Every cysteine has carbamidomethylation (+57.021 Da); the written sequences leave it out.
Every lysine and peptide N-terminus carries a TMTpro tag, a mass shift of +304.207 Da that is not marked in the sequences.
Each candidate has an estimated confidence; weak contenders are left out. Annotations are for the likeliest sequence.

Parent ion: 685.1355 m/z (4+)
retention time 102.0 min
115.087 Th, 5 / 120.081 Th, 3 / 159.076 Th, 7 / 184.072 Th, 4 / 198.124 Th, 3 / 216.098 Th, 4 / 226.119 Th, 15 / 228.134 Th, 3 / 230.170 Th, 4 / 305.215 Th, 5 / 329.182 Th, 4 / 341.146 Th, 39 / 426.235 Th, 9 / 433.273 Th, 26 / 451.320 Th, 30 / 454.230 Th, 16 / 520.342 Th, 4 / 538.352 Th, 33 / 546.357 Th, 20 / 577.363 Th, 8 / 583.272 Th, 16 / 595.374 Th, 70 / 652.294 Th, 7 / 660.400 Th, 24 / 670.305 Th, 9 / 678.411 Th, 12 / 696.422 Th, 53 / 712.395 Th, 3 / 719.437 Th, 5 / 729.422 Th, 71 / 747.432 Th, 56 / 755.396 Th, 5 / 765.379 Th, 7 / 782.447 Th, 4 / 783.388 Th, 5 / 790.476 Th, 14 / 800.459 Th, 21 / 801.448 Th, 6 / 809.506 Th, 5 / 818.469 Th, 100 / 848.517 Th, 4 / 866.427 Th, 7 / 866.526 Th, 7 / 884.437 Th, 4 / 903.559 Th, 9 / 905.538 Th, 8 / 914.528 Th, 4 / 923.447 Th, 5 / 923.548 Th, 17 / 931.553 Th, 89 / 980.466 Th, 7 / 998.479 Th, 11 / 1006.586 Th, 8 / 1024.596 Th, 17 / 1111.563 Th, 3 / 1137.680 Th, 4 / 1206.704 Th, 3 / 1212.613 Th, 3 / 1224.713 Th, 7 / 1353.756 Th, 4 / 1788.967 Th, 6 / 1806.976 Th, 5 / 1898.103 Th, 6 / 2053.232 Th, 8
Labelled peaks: 159.076 -> internal SA, 198.124 -> internal PQ-CO, 216.098 -> internal TGG, 226.119 -> internal PQ, 228.134 -> internal LN, 305.215 -> intact tag, 329.182 -> internal LTGG, 341.146 -> internal PQD, 433.273 -> b1, 451.320 -> y1, 454.230 -> internal LPQD, 520.342 -> y2-H2O, 538.352 -> y2, 546.357 -> b2, 577.363 -> y3-H2O, 583.272 -> internal PQDIE, 595.374 -> y3, 660.400 -> b3, 670.305 -> internal PQDIES, 678.411 -> y4-H2O, 696.422 -> y4, 719.437 -> a4, 729.422 -> b4-H2O, 747.432 -> b4, 790.476 -> a5, 800.459 -> b5-H2O, 801.448 -> b5-NH3, 809.506 -> y5, 818.469 -> b5, 848.517 -> y6-H2O, 866.526 -> y6, 903.559 -> a6, 905.538 -> y7-H2O, 914.528 -> b6-NH3, 923.548 -> y7, 931.553 -> b6, 1006.586 -> y8-H2O, 1024.596 -> y8, 1137.680 -> y9, 1206.704 -> y10-H2O, 1224.713 -> y10, 1353.756 -> y11, 1788.967 -> y15-H2O, 1806.976 -> y15
Likeliest peptide: QLNSALPQDIESLTGGLTGSK - 99%
Mods: only the fixed ones | Theoretical neutral mass: 2736.5155 Da | Explained intensity: 89% | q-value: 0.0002 | Observed mass: 2736.513 Da

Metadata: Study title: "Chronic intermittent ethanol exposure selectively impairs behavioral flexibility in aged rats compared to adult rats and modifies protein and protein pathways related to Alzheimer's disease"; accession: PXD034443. Taxon: Rattus norvegicus. Recorded for this sample: material: hippocampus; time: young adult (8 weeks old at start); tmt mix: ethanol gavage and water gavage rats; fraction: 7. Cleaved with trypsin. Acquired on Q Exactive HF.